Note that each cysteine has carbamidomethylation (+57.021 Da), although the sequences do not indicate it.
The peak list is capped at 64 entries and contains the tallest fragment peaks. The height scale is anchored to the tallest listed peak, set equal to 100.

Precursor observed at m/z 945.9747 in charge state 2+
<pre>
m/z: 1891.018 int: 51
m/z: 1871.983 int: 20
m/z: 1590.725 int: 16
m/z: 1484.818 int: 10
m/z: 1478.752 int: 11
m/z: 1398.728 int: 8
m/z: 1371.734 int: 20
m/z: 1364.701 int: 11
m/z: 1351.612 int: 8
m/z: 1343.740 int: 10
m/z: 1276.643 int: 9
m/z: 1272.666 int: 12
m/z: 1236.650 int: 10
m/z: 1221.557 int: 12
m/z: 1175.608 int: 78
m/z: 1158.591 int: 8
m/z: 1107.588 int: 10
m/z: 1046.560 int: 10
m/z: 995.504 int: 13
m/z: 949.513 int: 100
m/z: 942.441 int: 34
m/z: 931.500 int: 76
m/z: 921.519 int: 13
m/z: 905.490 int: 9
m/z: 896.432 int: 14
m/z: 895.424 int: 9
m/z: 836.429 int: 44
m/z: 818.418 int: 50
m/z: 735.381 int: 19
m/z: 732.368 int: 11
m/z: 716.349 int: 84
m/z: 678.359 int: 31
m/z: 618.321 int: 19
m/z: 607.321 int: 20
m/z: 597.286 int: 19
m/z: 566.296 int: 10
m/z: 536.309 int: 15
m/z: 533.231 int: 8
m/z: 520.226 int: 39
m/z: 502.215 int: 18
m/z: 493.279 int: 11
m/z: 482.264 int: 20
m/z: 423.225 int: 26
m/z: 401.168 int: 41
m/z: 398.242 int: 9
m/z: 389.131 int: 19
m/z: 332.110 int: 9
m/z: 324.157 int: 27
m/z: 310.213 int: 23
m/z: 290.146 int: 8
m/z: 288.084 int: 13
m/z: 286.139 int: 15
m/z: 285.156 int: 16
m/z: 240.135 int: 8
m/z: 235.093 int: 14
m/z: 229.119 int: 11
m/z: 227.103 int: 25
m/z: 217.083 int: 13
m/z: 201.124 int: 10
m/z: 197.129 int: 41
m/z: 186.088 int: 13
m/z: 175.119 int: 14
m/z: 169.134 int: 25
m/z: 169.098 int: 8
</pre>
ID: LLEHNAGTLPEPVLGDDT
Certainty: 99%
Other contenders: none found
Modified residues: none; Formula: C82H131N21O30; Explained intensity: 75%; Bond coverage: 12 of 17; Organism: Streptomyces rimosus; Precursor neutral mass: 1889.935 Da; Order not fixed by the main ion series: L1-H4, G15-D16, D17-T18
Identified fragments:
internal PV-CO	169.134
internal NA	186.088
internal PV	197.129
y2-H2O	217.083
internal PE	227.103
y2	235.093
internal LGD	286.139
internal GDD	288.084
internal PVL	310.213
internal PEP	324.157
y3-H2O	332.110
y4-H2O	389.131
internal LGDD	401.168
internal PEPV	423.225
internal PVLGD	482.264
b4	493.279
y5-H2O	502.215
y5	520.226
internal PEPVL	536.309
internal PVLGDD	597.286
b5	607.321
b6	678.359
y7	716.349
b7	735.381
b8-H2O	818.418
b8	836.429
a9	921.519
b9-H2O	931.500
y9	942.441
b9	949.513
b10	1046.560
b11-NH3	1158.591
b11	1175.608
b12	1272.666
a13	1343.740
b13	1371.734
b14	1484.818

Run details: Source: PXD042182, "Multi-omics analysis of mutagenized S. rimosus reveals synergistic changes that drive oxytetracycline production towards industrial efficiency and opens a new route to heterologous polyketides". The origin of the sample is Streptomyces rimosus subsp. rimosus. Experimental condition: material: cells. Proteins were digested with trypsin. Instrument used: Q Exactive HF. Fragment peaks have been charge-reduced to 1+ wherever their charge could be determined.